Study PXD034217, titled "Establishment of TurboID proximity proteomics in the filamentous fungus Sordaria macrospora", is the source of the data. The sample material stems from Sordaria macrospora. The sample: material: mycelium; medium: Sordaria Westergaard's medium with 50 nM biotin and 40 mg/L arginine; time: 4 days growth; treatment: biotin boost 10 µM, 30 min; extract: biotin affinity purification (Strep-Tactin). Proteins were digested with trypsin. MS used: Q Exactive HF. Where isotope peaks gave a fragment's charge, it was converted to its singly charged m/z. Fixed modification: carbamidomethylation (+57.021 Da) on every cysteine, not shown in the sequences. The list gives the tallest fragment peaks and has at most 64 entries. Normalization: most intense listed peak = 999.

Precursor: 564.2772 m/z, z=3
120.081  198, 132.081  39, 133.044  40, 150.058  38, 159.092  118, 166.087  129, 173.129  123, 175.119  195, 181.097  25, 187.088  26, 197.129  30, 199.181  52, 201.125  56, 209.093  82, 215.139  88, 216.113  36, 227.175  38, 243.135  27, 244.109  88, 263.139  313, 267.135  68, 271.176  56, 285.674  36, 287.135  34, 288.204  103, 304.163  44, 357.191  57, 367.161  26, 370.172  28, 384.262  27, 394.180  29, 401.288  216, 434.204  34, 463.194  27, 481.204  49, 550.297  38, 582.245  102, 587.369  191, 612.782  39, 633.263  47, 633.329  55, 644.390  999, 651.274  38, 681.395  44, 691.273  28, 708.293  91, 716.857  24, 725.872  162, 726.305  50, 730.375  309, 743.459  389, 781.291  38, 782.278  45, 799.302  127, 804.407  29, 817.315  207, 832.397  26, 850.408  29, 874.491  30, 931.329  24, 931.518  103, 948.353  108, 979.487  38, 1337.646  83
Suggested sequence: EPGTNTCGMVGWLIR - 0.99
Monoisotopic mass: 1689.7967 Da
Mass error: +7.7 ppm
Share of listed intensity explained: 56%
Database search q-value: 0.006
Measured neutral mass: 1689.810 Da
Peak annotations:
644.39  y5
743.46  y6
401.29  y3
817.32  b8
175.12  y1
587.37  y4
799.30  b8-H2O
159.09  W immonium
948.35  b9
931.52  y8
288.20  y2
244.11  internal GW
209.09  b2-H2O
357.19  internal GWL
271.18  y2-NH3
199.18  internal LI-CO
481.20  b5-H2O
133.04  C(cam) immonium
227.18  internal LI
216.11  internal GW-CO
285.67  y4-NH3++
874.49  y7
370.17  internal PGTN
384.26  y3-NH3
367.16  b4-H2O
931.33  b9-NH3